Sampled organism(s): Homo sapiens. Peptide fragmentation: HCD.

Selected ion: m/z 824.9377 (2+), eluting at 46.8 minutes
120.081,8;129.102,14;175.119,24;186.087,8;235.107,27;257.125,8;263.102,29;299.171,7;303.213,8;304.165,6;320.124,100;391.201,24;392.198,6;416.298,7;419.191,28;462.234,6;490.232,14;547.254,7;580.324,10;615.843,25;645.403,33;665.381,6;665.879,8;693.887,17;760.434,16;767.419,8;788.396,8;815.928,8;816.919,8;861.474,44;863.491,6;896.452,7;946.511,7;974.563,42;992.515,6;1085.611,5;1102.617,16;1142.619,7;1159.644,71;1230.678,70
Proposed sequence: DFGVAGQLTDTQIKR (confidence 0.99)
Molecular formula: C71H117N21O24
Share of listed intensity explained: 89%
Marked peaks:
  320.124 b3
  1159.644 y10
  1230.678 y11
  861.474 y7
  974.563 y8
  645.403 y5
  263.102 b2
  419.191 b4
  235.107 a2
  615.843 y11++
  175.119 y1
  693.887 y13++
  760.434 y6
  1102.617 y9
  490.232 b5
  580.324 y10++
  788.396 b8
  186.087 internal GQ
  257.125 internal AGQ
  120.081 imm(F)
  815.928 parent-H2O++
  767.419 y14++
  303.213 y2
  665.879 y12++ iso1
  299.171 internal GQL
  1142.619 y10-NH3
  416.298 y3
  547.254 b6
  665.381 y12++
  462.234 a5
  304.165 internal FGV